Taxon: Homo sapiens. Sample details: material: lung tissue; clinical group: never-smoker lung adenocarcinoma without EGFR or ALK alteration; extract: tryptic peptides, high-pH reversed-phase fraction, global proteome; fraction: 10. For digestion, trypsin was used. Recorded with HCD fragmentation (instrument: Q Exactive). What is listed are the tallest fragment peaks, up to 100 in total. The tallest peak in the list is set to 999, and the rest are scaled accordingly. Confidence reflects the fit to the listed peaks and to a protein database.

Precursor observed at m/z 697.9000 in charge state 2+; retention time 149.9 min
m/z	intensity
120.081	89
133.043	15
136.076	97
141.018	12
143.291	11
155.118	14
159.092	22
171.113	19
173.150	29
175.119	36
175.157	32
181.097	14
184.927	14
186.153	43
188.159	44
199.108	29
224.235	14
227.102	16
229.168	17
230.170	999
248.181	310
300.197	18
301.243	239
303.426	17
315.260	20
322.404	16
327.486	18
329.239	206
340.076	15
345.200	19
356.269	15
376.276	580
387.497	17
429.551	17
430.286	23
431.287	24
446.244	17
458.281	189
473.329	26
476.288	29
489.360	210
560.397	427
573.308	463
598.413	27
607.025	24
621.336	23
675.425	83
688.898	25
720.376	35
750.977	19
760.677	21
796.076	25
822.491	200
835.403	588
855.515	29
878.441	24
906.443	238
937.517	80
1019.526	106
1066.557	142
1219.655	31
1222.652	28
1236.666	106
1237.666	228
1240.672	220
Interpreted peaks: 376.276 is y1 +K[TMT6plex]; 489.360 is y2 +L; 560.397 is y3 +A; 675.425 is y4 +D; 822.491 is y5 +F; 937.517 is y6 +D; 1066.557 is y7 +E; 329.239 is b1 +[TMT6plex]-V; 458.281 is b2 +E; 573.308 is b3 +D; 720.376 is b4 +F; 835.403 is b5 +D; 906.443 is b6 +A; 1019.526 is b7 +L; 301.243 is a1; 430.286 is a2; 878.441 is a6; 688.898 is p-H2O++; 120.081 is imm F; 230.170 is cleaved tag
Possible peptides:
#1 [TMT6plex]-VEDFDALK[TMT6plex] (prob. 99%)
Modified residues: a TMT 6/10/11-plex tag on the N-terminus and a TMT 6/10/11-plex tag on K8
Theoretical neutral mass: 1393.7859 Da
Precursor mass error: -0.3 ppm
Matched intensity: 73%
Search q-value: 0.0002
Species: Homo sapiens
Precursor neutral mass: 1393.785 Da